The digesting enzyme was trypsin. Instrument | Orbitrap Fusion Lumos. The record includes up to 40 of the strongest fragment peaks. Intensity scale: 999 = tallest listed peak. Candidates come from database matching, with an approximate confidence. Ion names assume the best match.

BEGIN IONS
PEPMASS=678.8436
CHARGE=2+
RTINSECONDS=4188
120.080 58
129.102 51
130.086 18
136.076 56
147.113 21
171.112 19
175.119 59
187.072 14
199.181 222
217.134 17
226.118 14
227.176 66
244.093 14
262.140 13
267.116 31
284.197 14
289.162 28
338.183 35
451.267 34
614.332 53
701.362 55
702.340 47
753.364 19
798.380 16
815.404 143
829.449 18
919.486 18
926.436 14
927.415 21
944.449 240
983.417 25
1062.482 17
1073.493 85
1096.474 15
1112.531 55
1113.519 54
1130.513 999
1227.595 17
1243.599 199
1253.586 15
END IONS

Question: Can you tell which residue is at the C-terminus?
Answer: R = arginine.

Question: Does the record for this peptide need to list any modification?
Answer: No modification to report.

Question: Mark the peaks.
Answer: [(136.076, "immonium Y"), (171.112, "LG internal"), (175.119, "y1"), (187.072, "GE internal"), (199.181, "a2"), (227.176, "b2"), (244.093, "EN internal"), (284.197, "b3"), (338.183, "y2"), (451.267, "y3"), (614.332, "y4"), (701.362, "y5"), (798.380, "y6-NH3"), (815.404, "y6"), (926.436, "y7-H2O"), (927.415, "y7-NH3"), (944.449, "y7"), (1073.493, "y8"), (1130.513, "y9"), (1243.599, "y10")]

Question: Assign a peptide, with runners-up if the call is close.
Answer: ILGEENSYIYR
Conf.: almost certain

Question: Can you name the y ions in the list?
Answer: y1, y2, y3, y4, y5, y6, y7, y8, y9 and y10.